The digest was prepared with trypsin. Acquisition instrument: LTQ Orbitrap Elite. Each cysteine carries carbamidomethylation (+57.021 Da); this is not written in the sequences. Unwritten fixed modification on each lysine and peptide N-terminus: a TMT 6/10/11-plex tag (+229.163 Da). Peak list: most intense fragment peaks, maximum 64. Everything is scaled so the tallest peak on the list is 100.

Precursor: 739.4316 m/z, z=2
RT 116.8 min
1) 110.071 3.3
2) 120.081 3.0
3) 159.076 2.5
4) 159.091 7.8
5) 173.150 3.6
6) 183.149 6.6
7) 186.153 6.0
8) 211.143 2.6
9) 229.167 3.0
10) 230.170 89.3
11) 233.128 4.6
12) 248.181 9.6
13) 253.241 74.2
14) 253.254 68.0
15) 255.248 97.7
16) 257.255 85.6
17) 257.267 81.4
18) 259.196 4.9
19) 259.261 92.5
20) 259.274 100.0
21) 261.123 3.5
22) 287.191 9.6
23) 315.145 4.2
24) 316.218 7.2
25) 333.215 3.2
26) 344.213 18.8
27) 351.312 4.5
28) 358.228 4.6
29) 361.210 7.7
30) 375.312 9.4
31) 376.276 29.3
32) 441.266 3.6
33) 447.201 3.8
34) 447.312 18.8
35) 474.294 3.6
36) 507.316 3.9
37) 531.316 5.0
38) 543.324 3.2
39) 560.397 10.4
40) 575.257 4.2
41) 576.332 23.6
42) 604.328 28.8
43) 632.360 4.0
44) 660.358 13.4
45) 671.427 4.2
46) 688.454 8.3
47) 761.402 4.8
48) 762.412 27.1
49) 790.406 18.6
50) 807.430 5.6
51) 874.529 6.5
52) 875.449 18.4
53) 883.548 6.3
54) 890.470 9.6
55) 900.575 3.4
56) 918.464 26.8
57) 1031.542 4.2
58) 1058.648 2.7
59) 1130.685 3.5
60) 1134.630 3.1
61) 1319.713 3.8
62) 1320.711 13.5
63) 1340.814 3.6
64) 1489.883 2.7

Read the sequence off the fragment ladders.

The precursor at m/z 739.4316, charge 2+, has a neutral mass of 1476.849 Da.

We read the y series from the C-terminus, starting from water plus a proton (19.018):
y1 376.276: +357.258 = K(+229.16)
y2 447.312: +71.036 = A
y3 560.397: +113.085 = L/I
y4 688.454: +128.057 = Q
y5 874.529: +186.075 = W
Step from the last y ion to MH+: 603.33 = an open gap

b-ion ladder, read starting at the N-terminus, from a single proton (1.007):
b1 287.191: +286.184 = G with the terminal +229.16
b2 344.213: +57.022 = G
b3 441.266: +97.053 = P
b4 604.328: +163.062 = Y
b5 790.406: +186.078 = W
b6 918.464: +128.058 = Q
b7 1031.542: +113.078 = L/I
Going from the last b ion to the whole peptide (MH+ minus water): 428.30 = a gap (could be A + K(+229.16), in either order)

It matches GGPYWQIAK, which is 1476.849 Da by calculation. The masses do not tell L from I, so that choice is not read from the ladders.

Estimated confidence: 0.99
Annotation: 230.170: tag ion, 376.276: y1, 604.328: b4, 762.412: a5, 918.464: b6, 576.332: a4, 447.312: y2, 344.213: b2, 790.406: b5, 560.397: y3, 890.470: a6, 287.191: b1, 688.454: y4, 159.091: Imm-W, 316.218: a2, 874.529: y5, 259.196: a1, 1031.542: b7, 671.427: y4-NH3, 441.266: b3